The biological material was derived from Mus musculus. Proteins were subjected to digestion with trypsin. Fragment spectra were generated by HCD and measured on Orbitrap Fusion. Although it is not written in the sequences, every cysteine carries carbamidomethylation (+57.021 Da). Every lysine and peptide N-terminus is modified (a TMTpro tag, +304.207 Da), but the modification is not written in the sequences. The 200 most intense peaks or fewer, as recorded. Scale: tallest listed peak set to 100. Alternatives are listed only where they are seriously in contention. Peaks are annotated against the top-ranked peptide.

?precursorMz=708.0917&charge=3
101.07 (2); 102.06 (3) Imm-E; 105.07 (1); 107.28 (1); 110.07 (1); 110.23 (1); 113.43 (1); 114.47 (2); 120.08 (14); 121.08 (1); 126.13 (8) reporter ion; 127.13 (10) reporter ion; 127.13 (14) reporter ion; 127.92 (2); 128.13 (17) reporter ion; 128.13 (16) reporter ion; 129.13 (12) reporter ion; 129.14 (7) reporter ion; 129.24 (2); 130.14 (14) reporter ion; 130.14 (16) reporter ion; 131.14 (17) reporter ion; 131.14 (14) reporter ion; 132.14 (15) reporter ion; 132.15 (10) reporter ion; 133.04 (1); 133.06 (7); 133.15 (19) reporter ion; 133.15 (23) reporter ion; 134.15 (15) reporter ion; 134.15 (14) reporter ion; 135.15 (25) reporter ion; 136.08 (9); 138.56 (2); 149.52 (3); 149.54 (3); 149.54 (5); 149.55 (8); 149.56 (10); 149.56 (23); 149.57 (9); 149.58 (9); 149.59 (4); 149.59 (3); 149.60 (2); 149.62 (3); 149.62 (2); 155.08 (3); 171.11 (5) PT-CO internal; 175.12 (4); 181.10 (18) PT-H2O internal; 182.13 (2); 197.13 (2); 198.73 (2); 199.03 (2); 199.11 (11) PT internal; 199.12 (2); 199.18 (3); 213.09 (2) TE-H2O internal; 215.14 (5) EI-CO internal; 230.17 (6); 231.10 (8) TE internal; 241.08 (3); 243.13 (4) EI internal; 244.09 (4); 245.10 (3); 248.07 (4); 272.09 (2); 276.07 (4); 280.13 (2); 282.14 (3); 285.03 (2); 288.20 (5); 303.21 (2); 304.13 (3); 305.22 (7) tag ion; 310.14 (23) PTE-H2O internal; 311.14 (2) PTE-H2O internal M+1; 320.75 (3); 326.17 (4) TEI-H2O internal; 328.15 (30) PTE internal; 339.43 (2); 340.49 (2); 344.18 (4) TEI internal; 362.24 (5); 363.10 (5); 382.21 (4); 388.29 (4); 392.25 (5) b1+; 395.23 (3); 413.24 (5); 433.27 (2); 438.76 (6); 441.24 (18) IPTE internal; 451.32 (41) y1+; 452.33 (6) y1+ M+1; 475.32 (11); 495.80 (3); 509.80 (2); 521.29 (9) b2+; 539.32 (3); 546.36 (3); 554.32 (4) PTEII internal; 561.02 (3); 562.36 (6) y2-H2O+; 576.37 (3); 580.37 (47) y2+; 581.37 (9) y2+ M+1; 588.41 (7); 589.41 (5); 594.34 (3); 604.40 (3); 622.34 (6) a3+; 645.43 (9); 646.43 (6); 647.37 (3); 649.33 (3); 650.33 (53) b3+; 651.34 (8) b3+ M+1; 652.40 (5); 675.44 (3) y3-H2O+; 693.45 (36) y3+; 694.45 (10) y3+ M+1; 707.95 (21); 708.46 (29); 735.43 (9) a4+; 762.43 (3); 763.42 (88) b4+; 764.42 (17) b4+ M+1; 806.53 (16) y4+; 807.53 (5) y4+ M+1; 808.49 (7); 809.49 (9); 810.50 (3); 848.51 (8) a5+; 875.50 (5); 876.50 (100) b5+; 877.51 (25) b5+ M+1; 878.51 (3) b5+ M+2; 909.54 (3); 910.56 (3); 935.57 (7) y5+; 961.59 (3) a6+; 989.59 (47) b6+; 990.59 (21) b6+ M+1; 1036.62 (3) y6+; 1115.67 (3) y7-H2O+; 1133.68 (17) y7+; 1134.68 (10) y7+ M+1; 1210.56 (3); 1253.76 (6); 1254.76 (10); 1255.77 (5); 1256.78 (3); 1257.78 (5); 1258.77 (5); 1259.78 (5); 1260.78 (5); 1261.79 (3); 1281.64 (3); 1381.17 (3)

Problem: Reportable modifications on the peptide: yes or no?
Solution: No, nothing to report.

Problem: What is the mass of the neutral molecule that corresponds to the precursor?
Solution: With 1.00728 as the proton mass, (m/z − 1.00728) × 3 = 2121.253 Da.

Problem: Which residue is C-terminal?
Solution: That is lysine (K).

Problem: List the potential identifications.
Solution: SEEILIPTEIIEK [confident]

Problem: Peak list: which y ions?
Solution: y1, y2, y3, y4, y5, y6 and y7.

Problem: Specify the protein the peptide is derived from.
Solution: C3H1-type domain-containing protein (Zc3h7a, Q3UBH9), residues 78 to 90.

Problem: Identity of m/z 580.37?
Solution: The peak at m/z 580.37 is y2+: the last 2 residues (EK), charge 1+.